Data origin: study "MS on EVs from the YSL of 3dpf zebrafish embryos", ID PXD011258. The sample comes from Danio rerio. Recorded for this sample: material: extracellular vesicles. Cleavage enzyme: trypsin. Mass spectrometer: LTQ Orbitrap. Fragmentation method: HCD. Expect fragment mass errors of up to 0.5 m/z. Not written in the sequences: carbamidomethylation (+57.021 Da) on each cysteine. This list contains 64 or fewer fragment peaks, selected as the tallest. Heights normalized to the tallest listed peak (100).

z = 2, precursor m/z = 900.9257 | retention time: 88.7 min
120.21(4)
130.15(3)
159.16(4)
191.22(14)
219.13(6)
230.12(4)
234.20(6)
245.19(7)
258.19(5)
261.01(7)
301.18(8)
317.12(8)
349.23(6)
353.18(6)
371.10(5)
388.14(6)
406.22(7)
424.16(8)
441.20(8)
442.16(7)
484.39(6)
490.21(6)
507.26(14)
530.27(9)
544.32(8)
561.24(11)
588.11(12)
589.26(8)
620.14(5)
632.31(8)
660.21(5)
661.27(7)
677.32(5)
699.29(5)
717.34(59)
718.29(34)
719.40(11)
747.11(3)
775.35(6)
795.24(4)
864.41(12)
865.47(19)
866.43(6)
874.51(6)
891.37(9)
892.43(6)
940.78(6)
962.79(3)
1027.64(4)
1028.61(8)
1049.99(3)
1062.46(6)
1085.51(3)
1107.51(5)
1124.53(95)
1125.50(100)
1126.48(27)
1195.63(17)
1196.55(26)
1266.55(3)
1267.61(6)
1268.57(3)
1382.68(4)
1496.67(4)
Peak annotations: 234.20 y2 +SK; 349.23 y3 +D; 406.22 y4 +G; 507.26 y5 +T; 717.34 y7 +PL; 864.41 y8 +F; 1124.53 y10 +PY; 1195.63 y11 +A; 865.47 y16^2; 219.13 b2 +AF; 677.32 b7; 130.15 y1-NH3; 388.14 y4-H2O; 490.21 y5-NH3; 699.29 y7-H2O; 1107.51 y10-NH3; 588.11 b6-H2O; 660.21 b7-NH3; 191.22 a2; 424.16 y8-H2O^2 or y8-NH3^2; 718.29 y7 isotope
First choice: AFSNDAAPYFPLTGDSK
Match confidence: confident, 99%
Modifications: none
Monoisotopic mass: 1799.8366 Da
Precursor mass error: +0.1 ppm
Species: Danio rerio
Neutral mass: 1799.837 Da
Specificity: one end was not made by the enzyme
Residues the ladder does not order: S3-A6, P8-Y9, P11-L12, S16-K17